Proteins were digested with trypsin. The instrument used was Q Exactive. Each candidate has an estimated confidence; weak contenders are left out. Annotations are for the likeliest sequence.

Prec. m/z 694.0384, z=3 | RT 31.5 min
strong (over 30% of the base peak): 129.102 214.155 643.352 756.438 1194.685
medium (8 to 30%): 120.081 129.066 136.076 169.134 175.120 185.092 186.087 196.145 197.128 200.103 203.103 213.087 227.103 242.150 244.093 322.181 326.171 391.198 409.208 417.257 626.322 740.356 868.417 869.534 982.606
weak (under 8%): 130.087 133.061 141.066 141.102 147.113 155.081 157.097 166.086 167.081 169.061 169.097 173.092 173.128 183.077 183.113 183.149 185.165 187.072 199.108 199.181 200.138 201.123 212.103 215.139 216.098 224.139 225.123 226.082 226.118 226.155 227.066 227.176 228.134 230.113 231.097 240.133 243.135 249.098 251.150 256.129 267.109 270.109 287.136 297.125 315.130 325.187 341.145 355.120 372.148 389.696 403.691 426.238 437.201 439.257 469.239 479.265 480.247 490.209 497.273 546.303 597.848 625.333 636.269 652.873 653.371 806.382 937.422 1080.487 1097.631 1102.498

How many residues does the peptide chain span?
Residue count: 18.

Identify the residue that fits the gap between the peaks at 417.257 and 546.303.
The spacing comes out at 129.046. That corresponds to glutamate (E), residue mass 129.043.

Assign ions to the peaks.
[(175.120, "y_1 +R"), (417.257, "y_3 +NK"), (546.303, "y_4 +E"), (322.181, "y_5^2 +P"), (756.438, "y_6 +L"), (869.534, "y_7 +L"), (982.606, "y_8 +L"), (1097.631, "y_9 +D"), (1194.685, "y_10 +P"), (597.848, "y_10^2"), (242.150, "b_2 +QI"), (643.352, "b_6"), (652.873, "y_11-H2O^2"), (653.371, "y_11-NH3^2"), (224.139, "b_2-H2O"), (225.123, "b_2-NH3"), (325.187, "b_3-H2O"), (326.171, "b_3-NH3"), (426.238, "b_4-H2O"), (497.273, "b_5-H2O"), (625.333, "b_6-H2O"), (626.322, "b_6-NH3"), (740.356, "b_7-H2O"), (868.417, "b_8-H2O"), (1080.487, "b_10-H2O"), (214.155, "a_2"), (155.081, "int. TA-H2O"), (173.092, "int. TA"), (185.092, "int. PD-CO"), (197.128, "int. IT-H2O"), (199.108, "int. PE-CO"), (199.181, "int. LL-CO"), (200.103, "int. AQ"), (203.103, "int. TT"), (213.087, "int. PD"), (215.139, "int. IT"), (216.098, "int. QD-CO"), (226.118, "int. QP"), (227.103, "int. PE"), (227.176, "int. LL"), (244.093, "int. QD"), (315.130, "int. AQD"), (341.145, "int. DQP"), (439.257, "int. PDLL"), (469.239, "int. PENK")]

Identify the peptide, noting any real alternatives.
QITTAQDQPDLLLPENKR [99%]

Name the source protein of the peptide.
ATP-dependent 6-phosphofructokinase (AA0117_g11589, A0A177DWL8, Alternaria alternata), residues 385 to 402.